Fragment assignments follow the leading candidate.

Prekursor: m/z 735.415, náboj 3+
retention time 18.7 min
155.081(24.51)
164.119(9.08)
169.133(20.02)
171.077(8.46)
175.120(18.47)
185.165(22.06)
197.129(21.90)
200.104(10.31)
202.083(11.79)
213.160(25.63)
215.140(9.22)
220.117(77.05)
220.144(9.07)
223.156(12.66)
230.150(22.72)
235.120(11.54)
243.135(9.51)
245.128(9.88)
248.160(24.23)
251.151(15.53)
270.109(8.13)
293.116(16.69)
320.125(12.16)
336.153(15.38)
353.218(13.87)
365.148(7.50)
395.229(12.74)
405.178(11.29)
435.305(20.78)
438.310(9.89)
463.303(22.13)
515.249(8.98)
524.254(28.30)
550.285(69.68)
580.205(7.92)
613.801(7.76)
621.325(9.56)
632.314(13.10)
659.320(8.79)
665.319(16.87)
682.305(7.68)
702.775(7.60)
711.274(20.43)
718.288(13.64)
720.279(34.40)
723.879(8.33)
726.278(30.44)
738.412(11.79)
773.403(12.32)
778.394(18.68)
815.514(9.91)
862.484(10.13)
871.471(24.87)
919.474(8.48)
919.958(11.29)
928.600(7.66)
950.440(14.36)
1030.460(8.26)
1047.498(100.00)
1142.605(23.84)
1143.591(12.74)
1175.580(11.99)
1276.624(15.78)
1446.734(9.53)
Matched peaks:
y1 +R	175.120
y4 +HHT	550.285
y5 +D	665.319
y6 +I	778.394
y8 +GD	950.440
y9 +P	1047.498
y9(2+)	524.254
y10 +K	1175.580
y11 +T	1276.624
y13 +GL	1446.734
y13(2+)	723.879
y14(2+) +V	773.403
y16(2+) +PV	871.471
b2 +VL	213.160
b4 +IH	463.303
b8	815.514
b9 +L	928.600
y9-17	1030.460
y9-18(2+)	515.249
a2	185.165
a4	435.305
internal PG	155.081
internal PV-28	169.133
internal PV	197.129
internal LT	215.140
internal IH-28	223.156
internal TK	230.150
internal HP	235.120
internal IH	251.151
internal PGD	270.109
internal PVVG	353.218
Candidate: VLIHPVVGLTKPGDIDHHTR (confidence 99%)
PTMs: none
Elemental formula: C99H162N30O27
Calculated mass: 2203.2226 Da
Share of listed intensity explained: 56%
Residues the ladder does not order: V1-L2, I3-H4, P5-V6, G13-D14, H17-T19

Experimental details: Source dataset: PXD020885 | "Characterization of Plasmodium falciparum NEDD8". Material from Saccharomyces cerevisiae was analysed. Experimental condition: strain: BY4741; material: anti-HA immunoprecipitate of cell lysate; genotype: rub1 deletion expressing HA-tagged P. falciparum NEDD8; treatment: anti-HA immunoprecipitation; medium: YPD; extract: in-gel tryptic digest. Protease used: trypsin. Acquisition details: instrument Q Exactive HF, fragmentation HCD.